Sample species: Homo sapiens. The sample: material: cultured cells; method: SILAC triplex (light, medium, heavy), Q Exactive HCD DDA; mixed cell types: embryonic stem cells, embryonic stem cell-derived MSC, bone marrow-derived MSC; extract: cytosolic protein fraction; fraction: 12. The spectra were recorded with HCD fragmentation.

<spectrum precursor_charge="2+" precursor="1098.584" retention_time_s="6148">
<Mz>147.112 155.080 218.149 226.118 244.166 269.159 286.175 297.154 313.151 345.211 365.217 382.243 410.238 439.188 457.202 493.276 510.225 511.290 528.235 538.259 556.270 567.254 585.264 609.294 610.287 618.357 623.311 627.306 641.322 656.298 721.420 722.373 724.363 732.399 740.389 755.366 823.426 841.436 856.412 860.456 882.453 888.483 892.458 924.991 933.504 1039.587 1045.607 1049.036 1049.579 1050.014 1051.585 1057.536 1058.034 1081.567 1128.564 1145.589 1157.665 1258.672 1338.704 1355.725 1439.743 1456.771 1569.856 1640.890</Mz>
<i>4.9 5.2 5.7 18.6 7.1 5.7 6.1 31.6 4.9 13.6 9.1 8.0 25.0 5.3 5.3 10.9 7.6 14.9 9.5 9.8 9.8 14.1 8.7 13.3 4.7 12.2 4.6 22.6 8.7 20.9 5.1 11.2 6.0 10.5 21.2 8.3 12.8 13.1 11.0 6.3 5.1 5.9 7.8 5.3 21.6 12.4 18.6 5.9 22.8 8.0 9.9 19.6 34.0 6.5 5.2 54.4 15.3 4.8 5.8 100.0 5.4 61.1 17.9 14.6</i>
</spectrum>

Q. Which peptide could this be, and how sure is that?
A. VSGSPGAAITPLPSTQNGPVFAK
Posterior probability: 99%

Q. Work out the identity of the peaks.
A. 147.112: y1, 155.080: internal PG, 218.149: y2, 226.118: b3-18, 286.175: internal AIT, 297.154: internal PGAA, 313.151: b4-18, 365.217: y3, 410.238: internal PGAAI, 528.235: internal PSTQN, 538.259: b7-18, 556.270: b7, 585.264: internal PSTQNG, 609.294: b8-18, 618.357: y6, 627.306: b8, 722.373: b9-18, 732.399: y7, 740.389: b9, 823.426: b10-18, 841.436: b10, 860.456: y8, 924.991: y19-17^2, 933.504: y19^2, 1128.564: y11-17, 1145.589: y11, 1258.672: y12, 1338.704: y13-17, 1355.725: y13, 1439.743: y14-17, 1456.771: y14, 1569.856: y15, 1640.890: y16